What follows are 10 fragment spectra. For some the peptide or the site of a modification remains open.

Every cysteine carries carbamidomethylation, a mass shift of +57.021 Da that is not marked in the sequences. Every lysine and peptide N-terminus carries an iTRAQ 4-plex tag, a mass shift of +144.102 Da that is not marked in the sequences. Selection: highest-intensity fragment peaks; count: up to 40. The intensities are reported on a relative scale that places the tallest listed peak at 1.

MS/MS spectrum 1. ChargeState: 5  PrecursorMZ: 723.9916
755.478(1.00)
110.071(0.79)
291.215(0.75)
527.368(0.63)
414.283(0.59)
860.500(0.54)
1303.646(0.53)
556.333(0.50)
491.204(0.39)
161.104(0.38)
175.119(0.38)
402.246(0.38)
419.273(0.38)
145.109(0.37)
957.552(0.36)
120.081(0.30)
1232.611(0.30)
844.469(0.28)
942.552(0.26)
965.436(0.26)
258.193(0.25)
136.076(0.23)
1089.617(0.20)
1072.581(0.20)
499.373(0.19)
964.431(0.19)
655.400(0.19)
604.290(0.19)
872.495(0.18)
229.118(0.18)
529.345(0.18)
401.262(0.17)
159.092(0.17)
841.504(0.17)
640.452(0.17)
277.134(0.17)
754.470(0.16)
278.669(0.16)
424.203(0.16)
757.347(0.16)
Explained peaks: 755.478 -> b(6) | 110.071 -> H immonium | 291.215 -> y(1) | 527.368 -> b(4) | 414.283 -> b(3) | 860.500 -> b(14)-18^2 | 556.333 -> y(3) | 402.246 -> y(2)-17 | 419.273 -> y(2) | 145.109 -> whole tag | 120.081 -> F immonium | 942.552 -> y(7) | 258.193 -> b(1) | 1089.617 -> y(8) | 1072.581 -> y(8)-17 | 499.373 -> a(4) | 655.400 -> y(4) | 229.118 -> internal LD | 401.262 -> y(2)-18 | 841.504 -> y(6) | 640.452 -> b(5) | 754.470 -> y(5) | 278.669 -> y(3)^2
Proposed peptides:
1. LVGILDILDEENRLPQPSDQHFTSVVHQK | 90%

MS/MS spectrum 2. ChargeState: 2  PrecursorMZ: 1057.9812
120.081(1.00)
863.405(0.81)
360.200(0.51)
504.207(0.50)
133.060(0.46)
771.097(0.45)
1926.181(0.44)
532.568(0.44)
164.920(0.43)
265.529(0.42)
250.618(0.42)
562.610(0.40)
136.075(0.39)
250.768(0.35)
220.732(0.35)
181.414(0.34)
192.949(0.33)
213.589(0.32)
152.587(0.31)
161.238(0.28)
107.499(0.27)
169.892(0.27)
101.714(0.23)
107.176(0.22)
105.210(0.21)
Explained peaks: 120.081 -> F immonium | 863.405 -> b(7) | 360.200 -> b(2) | 504.207 -> internal PAGYD | 133.060 -> y(1) | 136.075 -> Y immonium
Proposed peptides:
1. SQPAGYDYVGFTNSFFGN | 60%

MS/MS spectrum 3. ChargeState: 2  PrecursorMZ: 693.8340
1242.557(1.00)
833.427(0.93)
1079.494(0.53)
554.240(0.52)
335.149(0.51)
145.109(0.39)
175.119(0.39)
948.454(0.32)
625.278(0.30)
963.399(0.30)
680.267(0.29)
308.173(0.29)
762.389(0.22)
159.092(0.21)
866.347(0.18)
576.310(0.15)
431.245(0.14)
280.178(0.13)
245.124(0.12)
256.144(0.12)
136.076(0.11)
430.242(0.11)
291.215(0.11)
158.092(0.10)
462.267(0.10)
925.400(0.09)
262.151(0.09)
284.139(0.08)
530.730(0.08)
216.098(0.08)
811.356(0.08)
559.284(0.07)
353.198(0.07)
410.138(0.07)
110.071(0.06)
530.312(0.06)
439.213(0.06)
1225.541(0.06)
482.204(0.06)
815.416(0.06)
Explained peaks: 833.427 -> y(7) | 1079.494 -> y(9) | 554.240 -> b(3) | 145.109 -> whole tag | 175.119 -> y(1) | 948.454 -> y(8) | 625.278 -> b(4) | 308.173 -> b(1) | 762.389 -> y(6) | 159.092 -> W immonium | 576.310 -> y(5) | 280.178 -> a(1) | 245.124 -> y(2)-17 | 136.076 -> Y immonium | 158.092 -> y(1)-17 | 462.267 -> y(4) | 925.400 -> b(6) | 262.151 -> y(2) | 216.098 -> internal NT | 811.356 -> b(5) | 559.284 -> y(5)-17 | 439.213 -> b(2) | 815.416 -> y(7)-18
Proposed peptides:
1. YMDAWNTVSR | 99%

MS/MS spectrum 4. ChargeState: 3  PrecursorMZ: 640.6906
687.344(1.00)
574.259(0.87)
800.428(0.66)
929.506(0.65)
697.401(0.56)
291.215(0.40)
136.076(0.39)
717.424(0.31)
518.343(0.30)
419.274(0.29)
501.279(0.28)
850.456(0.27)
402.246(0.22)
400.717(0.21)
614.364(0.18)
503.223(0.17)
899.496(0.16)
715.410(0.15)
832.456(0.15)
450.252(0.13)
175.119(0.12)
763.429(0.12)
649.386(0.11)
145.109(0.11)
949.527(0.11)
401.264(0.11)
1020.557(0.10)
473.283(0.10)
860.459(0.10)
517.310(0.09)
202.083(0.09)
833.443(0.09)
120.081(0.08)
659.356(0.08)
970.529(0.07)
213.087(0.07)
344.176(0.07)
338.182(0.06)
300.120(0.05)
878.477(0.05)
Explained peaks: 929.506 -> y(8) | 697.401 -> b(5)-18 | 136.076 -> Y immonium | 717.424 -> y(6) | 501.279 -> b(3) | 614.364 -> b(4) | 715.410 -> b(5) | 832.456 -> y(7) | 175.119 -> y(1) | 145.109 -> whole tag | 473.283 -> a(3) | 860.459 -> b(6)-18 | 517.310 -> y(4) | 300.120 -> internal PDS | 878.477 -> b(6)
Proposed peptides:
1. ENLLTYLPDSLTQLR | 99%
Further peaks fit a co-eluting peptide: DDGAAILVAVSNMVQK, 3+, precursor 640.36. Ions: 291.215 -> y(1) | 419.274 -> y(2) | 503.223 -> b(4) | 518.343 -> y(3) | 574.259 -> b(5) | 649.386 -> y(4) | 687.344 -> b(6) | 763.429 -> y(5) | 800.428 -> b(7) | 850.456 -> y(6) | 899.496 -> b(8) | 949.527 -> y(7) | 970.529 -> b(9) | 1020.557 -> y(8)

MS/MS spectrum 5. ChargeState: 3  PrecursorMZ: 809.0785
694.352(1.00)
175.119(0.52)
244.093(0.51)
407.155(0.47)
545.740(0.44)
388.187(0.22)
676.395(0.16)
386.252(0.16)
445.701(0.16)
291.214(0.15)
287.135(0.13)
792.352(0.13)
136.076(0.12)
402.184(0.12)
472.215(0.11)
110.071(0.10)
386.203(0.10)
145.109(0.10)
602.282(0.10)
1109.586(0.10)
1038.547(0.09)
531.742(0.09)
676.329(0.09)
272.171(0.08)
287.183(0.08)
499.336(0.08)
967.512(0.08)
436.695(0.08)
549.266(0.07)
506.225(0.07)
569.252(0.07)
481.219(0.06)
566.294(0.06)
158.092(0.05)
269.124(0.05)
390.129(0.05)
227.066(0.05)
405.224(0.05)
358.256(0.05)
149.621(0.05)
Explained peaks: 175.119 -> y(1) | 545.740 -> b(8)^2 | 676.395 -> y(6) | 445.701 -> b(6)^2 | 136.076 -> Y immonium | 402.184 -> b(5)^2 | 472.215 -> b(7)-18^2 | 110.071 -> H immonium | 145.109 -> whole tag | 602.282 -> b(9)^2 | 1109.586 -> y(10) | 1038.547 -> y(9) | 272.171 -> y(2) | 967.512 -> y(8) | 436.695 -> b(6)-18^2 | 569.252 -> b(3) | 481.219 -> b(7)^2 | 158.092 -> y(1)-17 | 405.224 -> internal PAVH
Proposed peptides:
1. YTCPHSAEILAAYQPAVHPR | 99%

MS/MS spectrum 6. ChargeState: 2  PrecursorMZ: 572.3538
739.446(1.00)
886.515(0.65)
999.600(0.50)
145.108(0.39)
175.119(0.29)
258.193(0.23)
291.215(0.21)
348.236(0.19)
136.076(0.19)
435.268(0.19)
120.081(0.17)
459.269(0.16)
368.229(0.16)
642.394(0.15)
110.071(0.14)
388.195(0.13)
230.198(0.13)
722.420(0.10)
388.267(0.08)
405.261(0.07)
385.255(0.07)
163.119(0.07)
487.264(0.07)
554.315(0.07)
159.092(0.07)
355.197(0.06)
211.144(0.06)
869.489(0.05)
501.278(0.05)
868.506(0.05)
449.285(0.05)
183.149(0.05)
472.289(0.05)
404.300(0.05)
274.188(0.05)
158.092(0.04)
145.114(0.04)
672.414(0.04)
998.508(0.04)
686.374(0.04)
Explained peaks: 739.446 -> y(7) | 886.515 -> y(8) | 145.108 -> whole tag | 175.119 -> y(1) | 258.193 -> b(1) | 120.081 -> F immonium | 368.229 -> y(3)-17 | 642.394 -> y(6) | 230.198 -> a(1) | 722.420 -> y(7)-17 | 405.261 -> b(2) | 385.255 -> y(3) | 355.197 -> internal PGLS | 211.144 -> internal PL | 869.489 -> y(8)-17 | 868.506 -> y(8)-18 | 183.149 -> internal PL-28 | 472.289 -> y(4) | 158.092 -> y(1)-17 | 672.414 -> b(5)
Proposed peptides:
1. IFPGLSPLR | 99%

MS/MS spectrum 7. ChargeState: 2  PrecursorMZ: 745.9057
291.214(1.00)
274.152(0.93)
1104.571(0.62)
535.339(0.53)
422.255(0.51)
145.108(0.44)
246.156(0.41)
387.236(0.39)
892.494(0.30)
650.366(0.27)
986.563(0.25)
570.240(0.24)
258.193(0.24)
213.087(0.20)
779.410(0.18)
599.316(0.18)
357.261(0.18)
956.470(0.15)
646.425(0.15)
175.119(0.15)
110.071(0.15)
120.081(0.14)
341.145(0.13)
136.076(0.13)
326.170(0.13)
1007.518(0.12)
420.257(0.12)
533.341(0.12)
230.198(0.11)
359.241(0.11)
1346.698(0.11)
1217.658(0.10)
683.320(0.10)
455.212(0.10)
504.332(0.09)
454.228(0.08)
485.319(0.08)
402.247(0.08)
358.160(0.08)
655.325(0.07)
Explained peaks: 291.214 -> y(1) | 274.152 -> b(1) | 1104.571 -> y(8) | 535.339 -> y(3) | 422.255 -> y(2) | 145.108 -> whole tag | 246.156 -> a(1) | 387.236 -> b(2) | 892.494 -> y(6) | 650.366 -> y(4) | 570.240 -> internal PDLED | 213.087 -> internal PD | 779.410 -> y(5) | 599.316 -> b(4) | 956.470 -> b(7) | 326.170 -> internal LPD | 1007.518 -> y(7) | 359.241 -> a(2) | 1217.658 -> y(9) | 683.320 -> internal PDLEDL | 455.212 -> internal PDLE | 358.160 -> internal DLE
Proposed peptides:
1. ELPDLEDLMK | 99%

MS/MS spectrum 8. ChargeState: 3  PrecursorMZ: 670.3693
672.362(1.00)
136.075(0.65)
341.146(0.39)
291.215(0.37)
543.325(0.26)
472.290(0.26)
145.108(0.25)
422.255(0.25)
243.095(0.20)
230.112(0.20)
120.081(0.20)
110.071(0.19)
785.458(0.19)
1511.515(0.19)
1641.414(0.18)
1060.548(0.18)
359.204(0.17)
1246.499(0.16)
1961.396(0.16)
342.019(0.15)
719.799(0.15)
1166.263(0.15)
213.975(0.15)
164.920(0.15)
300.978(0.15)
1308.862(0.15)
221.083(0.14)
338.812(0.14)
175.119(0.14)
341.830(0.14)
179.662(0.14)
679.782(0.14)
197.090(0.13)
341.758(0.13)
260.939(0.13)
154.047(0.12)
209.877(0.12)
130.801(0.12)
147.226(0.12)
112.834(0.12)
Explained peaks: 672.362 -> b(5) | 136.075 -> Y immonium | 341.146 -> internal PDQ | 291.215 -> y(1) | 543.325 -> b(4) | 472.290 -> b(3) | 145.108 -> whole tag | 422.255 -> y(2) | 785.458 -> b(6) | 359.204 -> b(2)
Proposed peptides:
1. DVLAEIPDQLVSYMK | 99%

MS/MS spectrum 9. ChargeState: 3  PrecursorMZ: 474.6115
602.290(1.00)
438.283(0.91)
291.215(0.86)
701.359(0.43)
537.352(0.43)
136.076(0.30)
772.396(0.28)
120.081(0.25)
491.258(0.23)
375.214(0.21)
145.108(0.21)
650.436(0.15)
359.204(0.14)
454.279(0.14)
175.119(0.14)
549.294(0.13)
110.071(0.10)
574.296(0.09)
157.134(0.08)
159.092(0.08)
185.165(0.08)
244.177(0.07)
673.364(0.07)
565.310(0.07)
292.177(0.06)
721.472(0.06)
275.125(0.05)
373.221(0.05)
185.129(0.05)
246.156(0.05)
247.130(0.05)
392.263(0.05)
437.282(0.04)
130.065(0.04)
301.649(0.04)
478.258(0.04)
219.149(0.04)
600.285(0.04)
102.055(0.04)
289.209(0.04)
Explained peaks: 602.290 -> b(4) | 438.283 -> y(2) | 291.215 -> y(1) | 701.359 -> b(5) | 537.352 -> y(3) | 772.396 -> b(6) | 120.081 -> F immonium | 145.108 -> whole tag | 650.436 -> y(4) | 359.204 -> b(2) | 574.296 -> a(4) | 157.134 -> internal AI-28 | 244.177 -> b(1) | 673.364 -> a(5) | 721.472 -> y(5) | 185.129 -> internal AI
Proposed peptides:
1. VDDQVAIVFK | 99%

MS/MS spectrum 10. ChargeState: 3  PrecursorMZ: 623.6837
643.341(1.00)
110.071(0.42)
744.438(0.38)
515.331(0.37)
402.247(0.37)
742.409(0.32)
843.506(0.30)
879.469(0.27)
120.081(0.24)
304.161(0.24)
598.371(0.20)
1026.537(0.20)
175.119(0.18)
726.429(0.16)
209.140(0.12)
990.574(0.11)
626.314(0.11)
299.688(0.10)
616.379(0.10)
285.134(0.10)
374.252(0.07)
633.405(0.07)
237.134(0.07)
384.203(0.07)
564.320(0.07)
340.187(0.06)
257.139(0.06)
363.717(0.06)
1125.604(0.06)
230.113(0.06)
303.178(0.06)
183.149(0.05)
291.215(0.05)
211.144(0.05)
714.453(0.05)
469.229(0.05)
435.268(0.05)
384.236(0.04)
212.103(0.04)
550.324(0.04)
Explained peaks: 643.341 -> y(5) | 110.071 -> H immonium | 744.438 -> b(6) | 515.331 -> b(4) | 402.247 -> b(3) | 742.409 -> y(6) | 843.506 -> b(7) | 879.469 -> y(7) | 120.081 -> F immonium | 304.161 -> y(2) | 598.371 -> b(5)-18 | 1026.537 -> y(8) | 175.119 -> y(1) | 726.429 -> b(6)-18 | 209.140 -> internal HV-28 | 990.574 -> b(8) | 626.314 -> y(5)-17 | 616.379 -> b(5) | 285.134 -> internal FH | 374.252 -> a(3) | 237.134 -> internal HV | 384.203 -> internal VFH | 564.320 -> b(9)^2 | 340.187 -> internal PLE | 257.139 -> internal FH-28 | 1125.604 -> y(9) | 230.113 -> internal TQ | 303.178 -> b(2) | 183.149 -> internal PL-28 | 211.144 -> internal PL | 469.229 -> internal PLEE | 384.236 -> b(3)-18 | 212.103 -> internal TQ-18
Proposed peptides:
1. ASVITQVFHVPLEER | 99%

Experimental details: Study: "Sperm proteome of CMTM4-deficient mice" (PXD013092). Organism: Mus musculus. Sample details: material: sperm; itraq mix: Cmtm4 knockout and wild type. Digestion: trypsin. Instrument: Q Exactive.